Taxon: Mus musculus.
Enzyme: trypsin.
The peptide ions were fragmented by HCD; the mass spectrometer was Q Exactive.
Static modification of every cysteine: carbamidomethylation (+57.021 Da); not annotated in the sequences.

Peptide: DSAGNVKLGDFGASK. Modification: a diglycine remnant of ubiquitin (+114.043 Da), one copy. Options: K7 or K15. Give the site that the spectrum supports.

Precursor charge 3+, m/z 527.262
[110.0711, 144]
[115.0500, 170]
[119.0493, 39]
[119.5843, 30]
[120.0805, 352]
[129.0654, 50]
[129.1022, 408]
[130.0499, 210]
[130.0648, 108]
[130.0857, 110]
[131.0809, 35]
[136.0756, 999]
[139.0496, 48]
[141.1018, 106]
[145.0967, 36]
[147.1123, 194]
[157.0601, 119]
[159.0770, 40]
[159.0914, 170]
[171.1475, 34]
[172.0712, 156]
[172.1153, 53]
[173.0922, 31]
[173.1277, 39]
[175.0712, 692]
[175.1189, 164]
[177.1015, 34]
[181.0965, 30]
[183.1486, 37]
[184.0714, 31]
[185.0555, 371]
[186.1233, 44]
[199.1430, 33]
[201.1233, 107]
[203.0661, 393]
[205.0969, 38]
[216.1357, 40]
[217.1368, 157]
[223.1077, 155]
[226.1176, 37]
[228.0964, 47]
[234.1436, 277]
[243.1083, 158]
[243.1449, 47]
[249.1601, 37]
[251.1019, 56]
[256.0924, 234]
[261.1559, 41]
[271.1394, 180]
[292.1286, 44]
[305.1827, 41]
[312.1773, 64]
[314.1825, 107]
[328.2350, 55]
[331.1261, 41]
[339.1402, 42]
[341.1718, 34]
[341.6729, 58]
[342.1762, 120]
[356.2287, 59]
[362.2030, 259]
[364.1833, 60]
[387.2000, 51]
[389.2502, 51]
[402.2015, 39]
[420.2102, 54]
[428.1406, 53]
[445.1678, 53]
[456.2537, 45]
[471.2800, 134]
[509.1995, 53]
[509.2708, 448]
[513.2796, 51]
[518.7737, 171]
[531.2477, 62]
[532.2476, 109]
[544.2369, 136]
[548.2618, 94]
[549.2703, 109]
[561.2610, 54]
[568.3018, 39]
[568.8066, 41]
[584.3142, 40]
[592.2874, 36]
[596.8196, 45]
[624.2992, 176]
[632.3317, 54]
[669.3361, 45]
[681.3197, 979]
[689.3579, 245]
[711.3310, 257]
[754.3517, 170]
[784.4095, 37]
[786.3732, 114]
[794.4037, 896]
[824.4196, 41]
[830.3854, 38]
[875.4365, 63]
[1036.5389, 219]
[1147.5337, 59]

Modification site K7, peptide DSAGNVK(gg)LGDFGASK. A fit to y_5 at 509.2708, y_7 at 681.3197 and y_8 at 794.4037 is obtained with K7 and not with K15.

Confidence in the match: 0.99
Fragment assignments: 681.3197 (y_7) | 794.4037 (y_8) | 175.0712 (a_2) | 509.2708 (y_5) | 129.1022 (y_1-H2O) | 203.0661 (b_2) | 185.0555 (b_2-H2O) | 120.0805 (immonium F) | 234.1436 (y_2) | 362.2030 (y_4) | 689.3579 (y_13^2+) | 256.0924 (b_3-H2O) | 1036.5389 (y_9) | 147.1123 (y_1) | 271.1394 (internal GNV) | 624.2992 (y_6) | 518.7737 (y_9^2+) | 243.1083 (internal AGN) | 172.0712 (internal GN) | 544.2369 (b_6) | 342.1762 (internal AGNV) | 786.3732 (b_7) | 130.0857 (y_1-NH3) | 356.2287 (internal K(gg)L) | 328.2350 (internal K(gg)L-CO) | 445.1678 (b_5) | 428.1406 (b_5-NH3) | 513.2796 (internal GNVK(gg)) | 129.0654 (internal AG) | 456.2537 (internal NVK(gg)) | 568.8066 (y_10^2+ isotope) | 331.1261 (b_4) | 305.1827 (y_3) | 216.1357 (y_2-H2O) | 159.0770 (internal SA) | 568.3018 (y_10^2+) | 205.0969 (internal FG) | 131.0809 (internal SA-CO) | 177.1015 (internal FG-CO) | 173.0922 (y_4-NH3^2+)